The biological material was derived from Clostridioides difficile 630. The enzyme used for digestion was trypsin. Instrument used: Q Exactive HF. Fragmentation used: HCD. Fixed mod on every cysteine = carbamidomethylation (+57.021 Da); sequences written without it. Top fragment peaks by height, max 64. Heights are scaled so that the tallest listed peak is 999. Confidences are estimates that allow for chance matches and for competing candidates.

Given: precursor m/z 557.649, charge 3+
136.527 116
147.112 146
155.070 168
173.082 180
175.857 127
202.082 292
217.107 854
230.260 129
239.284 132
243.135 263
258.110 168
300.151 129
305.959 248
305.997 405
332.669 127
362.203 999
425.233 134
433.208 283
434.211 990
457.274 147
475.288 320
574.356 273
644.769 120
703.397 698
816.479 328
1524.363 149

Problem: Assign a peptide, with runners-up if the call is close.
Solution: {"SNIGIEQLIEVITNK": "secure"}

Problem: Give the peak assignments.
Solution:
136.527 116 ?
147.112 146 y_1
155.070 168 ?
173.082 180 ?
175.857 127 ?
202.082 292 b_2
217.107 854 ?
230.260 129 ?
239.284 132 ?
243.135 263 int(IE)
258.110 168 int(EQ)
300.151 129 ?
305.959 248 ?
305.997 405 ?
332.669 127 ?
362.203 999 y_3
425.233 134 ?
433.208 283 ?
434.211 990 ?
457.274 147 y_4-H2O
475.288 320 y_4
574.356 273 y_5
644.769 120 ?
703.397 698 y_6
816.479 328 y_7
1524.363 149 ?

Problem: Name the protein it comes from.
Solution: Tetracycline resistance protein Tn5397 (tetM, Q188V1), residues 223 to 237.

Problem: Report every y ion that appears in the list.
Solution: y1, y3, y4, y5, y6 and y7.

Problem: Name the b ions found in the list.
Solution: b2.

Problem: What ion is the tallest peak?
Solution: The m/z 362.203 peak is y_3, meaning the last 3 residues (TNK), charge 1+.